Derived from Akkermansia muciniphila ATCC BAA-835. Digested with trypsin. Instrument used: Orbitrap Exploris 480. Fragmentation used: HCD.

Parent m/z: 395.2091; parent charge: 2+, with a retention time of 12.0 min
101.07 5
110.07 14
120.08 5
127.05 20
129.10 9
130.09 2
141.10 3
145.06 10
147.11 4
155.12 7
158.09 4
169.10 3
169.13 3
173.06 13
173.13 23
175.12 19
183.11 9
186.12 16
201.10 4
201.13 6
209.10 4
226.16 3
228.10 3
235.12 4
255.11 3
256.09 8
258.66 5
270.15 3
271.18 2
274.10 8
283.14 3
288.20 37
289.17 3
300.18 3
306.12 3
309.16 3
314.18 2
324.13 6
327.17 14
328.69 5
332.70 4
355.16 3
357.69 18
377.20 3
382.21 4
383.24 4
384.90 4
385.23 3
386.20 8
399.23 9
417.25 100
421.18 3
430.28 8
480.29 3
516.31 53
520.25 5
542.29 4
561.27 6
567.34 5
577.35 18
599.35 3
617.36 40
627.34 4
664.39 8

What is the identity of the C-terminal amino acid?
R, arginine.

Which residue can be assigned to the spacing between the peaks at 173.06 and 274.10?
The two peaks differ by 101.04; this matches threonine (T), residue mass 101.05.

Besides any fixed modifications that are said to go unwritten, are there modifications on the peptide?
None to report.

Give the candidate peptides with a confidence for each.
GDTVEIR (99%)

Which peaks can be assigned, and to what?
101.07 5 unassigned
110.07 14 unassigned
120.08 5 unassigned
127.05 20 unassigned
129.10 9 unassigned
130.09 2 unassigned
141.10 3 unassigned
145.06 10 a2
147.11 4 unassigned
155.12 7 unassigned
158.09 4 y1-NH3
169.10 3 unassigned
169.13 3 unassigned
173.06 13 b2
173.13 23 internal-TV-CO
175.12 19 y1
183.11 9 internal-TV-H2O
186.12 16 unassigned
201.10 4 unassigned
201.13 6 internal-TV
209.10 4 unassigned
226.16 3 unassigned
228.10 3 unassigned
235.12 4 unassigned
255.11 3 unassigned
256.09 8 b3-H2O
258.66 5 y4^2
270.15 3 unassigned
271.18 2 y2-NH3
274.10 8 b3
283.14 3 unassigned
288.20 37 y2
289.17 3 unassigned
300.18 3 y5-H2O^2
306.12 3 unassigned
309.16 3 unassigned
314.18 2 unassigned
324.13 6 unassigned
327.17 14 unassigned
328.69 5 unassigned
332.70 4 unassigned
355.16 3 b4-H2O
357.69 18 y6-H2O^2
377.20 3 unassigned
382.21 4 unassigned
383.24 4 unassigned
384.90 4 unassigned
385.23 3 unassigned
386.20 8 prec-H2O^2
399.23 9 y3-H2O
417.25 100 y3
421.18 3 unassigned
430.28 8 unassigned
480.29 3 unassigned
516.31 53 y4
520.25 5 unassigned
542.29 4 unassigned
561.27 6 unassigned
567.34 5 unassigned
577.35 18 unassigned
599.35 3 y5-H2O
617.36 40 y5
627.34 4 unassigned
664.39 8 unassigned
Likely interfering peptide: HADPVPHLAAR, charge 3, m/z 395.22; its peaks: b2 (209.10); b3 (324.13); b4 (421.18); y4 (430.28); b5 (520.25); y5 (567.34); y6 (664.39)